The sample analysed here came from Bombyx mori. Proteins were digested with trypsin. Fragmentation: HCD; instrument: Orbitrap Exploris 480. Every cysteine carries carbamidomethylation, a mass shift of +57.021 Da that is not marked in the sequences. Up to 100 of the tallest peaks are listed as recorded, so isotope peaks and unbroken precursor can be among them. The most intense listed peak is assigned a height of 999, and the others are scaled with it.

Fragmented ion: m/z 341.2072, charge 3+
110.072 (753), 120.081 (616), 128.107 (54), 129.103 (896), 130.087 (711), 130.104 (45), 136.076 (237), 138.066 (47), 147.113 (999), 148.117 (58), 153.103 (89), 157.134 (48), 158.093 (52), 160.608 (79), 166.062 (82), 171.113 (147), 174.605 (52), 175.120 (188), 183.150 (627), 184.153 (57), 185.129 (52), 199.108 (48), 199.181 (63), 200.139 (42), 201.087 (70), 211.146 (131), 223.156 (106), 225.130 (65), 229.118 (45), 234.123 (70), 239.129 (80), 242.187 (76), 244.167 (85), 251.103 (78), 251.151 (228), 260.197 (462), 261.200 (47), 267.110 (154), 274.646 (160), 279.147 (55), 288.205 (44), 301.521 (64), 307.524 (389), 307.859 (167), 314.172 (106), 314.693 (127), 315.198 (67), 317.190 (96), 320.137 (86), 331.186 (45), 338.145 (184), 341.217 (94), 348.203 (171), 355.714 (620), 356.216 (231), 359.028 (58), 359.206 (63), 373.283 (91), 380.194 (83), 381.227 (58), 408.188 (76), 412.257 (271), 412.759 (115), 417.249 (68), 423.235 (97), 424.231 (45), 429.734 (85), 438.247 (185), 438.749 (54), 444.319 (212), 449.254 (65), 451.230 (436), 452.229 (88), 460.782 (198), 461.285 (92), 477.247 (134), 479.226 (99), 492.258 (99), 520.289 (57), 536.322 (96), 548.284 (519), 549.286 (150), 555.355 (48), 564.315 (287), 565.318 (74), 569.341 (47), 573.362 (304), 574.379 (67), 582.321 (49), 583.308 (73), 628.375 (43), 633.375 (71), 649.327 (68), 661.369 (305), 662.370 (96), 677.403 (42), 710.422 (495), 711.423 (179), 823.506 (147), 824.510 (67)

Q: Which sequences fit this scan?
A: TPLHEAILK
Conf.: confident

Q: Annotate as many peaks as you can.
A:
110.072 Imm-H
129.103 y1-H2O
130.087 y1-NH3
130.104 y1-H2O M+1
147.113 y1
148.117 y1 M+1
171.113 a2
199.108 b2
225.130 b4^2+
242.187 y2-H2O
260.197 y2
261.200 y2 M+1
307.524 y8^3+
307.859 y8^3+ M+1
314.172 EAI internal
320.137 HEA-H2O internal
338.145 HEA internal
348.203 PLH internal
355.714 y6^2+
356.216 y6^2+ M+1
373.283 y3
380.194 LHE internal
412.257 y7^2+
412.759 y7^2+ M+1
444.319 y4
449.254 b4
451.230 LHEA internal
460.782 y8^2+
461.285 y8^2+ M+1
477.247 PLHE internal
548.284 PLHEA internal
549.286 PLHEA internal M+1
555.355 y5-H2O
573.362 y5
649.327 b6
661.369 PLHEAI internal
662.370 PLHEAI internal M+1
710.422 y6
711.423 y6 M+1
823.506 y7
824.510 y7 M+1